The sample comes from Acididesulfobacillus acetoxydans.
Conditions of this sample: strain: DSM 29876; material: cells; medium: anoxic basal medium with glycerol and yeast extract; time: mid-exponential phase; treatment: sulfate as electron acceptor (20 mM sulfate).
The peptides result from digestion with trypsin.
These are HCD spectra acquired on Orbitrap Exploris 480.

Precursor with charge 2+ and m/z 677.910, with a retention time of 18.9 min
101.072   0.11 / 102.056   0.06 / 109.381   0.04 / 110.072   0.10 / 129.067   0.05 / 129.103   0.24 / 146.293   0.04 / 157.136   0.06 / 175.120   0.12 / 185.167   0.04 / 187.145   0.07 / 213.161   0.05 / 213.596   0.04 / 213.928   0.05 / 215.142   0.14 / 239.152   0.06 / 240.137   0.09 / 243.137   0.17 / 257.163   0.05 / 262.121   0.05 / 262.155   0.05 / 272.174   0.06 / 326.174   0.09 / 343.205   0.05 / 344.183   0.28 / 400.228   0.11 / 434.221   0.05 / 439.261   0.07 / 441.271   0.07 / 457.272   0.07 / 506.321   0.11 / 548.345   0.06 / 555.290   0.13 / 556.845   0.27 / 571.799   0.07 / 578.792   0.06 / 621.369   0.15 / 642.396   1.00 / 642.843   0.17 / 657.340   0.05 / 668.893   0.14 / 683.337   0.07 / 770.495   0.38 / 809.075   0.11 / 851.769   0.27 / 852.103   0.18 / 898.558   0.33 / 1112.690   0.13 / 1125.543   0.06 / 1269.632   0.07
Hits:
#1 LETLQKPGLLSR (confidence 0.99)
Chemical formula: C60H107N17O18 | Cleavages seen: 8 of 11 | Source protein: Flagellar Assembly Protein A N-terminal region domain-containing protein (DEACI_0234, A0A8S0WHV0) | Protein positions: 31-42 | Observed mass: 1353.805 Da | Order not shown by the fragments: P7-L10
Explained peaks: 101.072 is immonium Q | 102.056 is immonium E | 175.120 is y1 | 215.142 is a2 | 243.137 is b2 | 257.163 is int. QK | 262.155 is y2 | 326.174 is b3-18 | 344.183 is b3 | 439.261 is b4-18 | 441.271 is y8-17^2 | 457.272 is b4 | 506.321 is y9^2 | 556.845 is y10^2 | 621.369 is y11^2 | 642.396 is y6 | 668.893 is prec-18^2 | 770.495 is y7 | 898.558 is y8 | 1112.690 is y10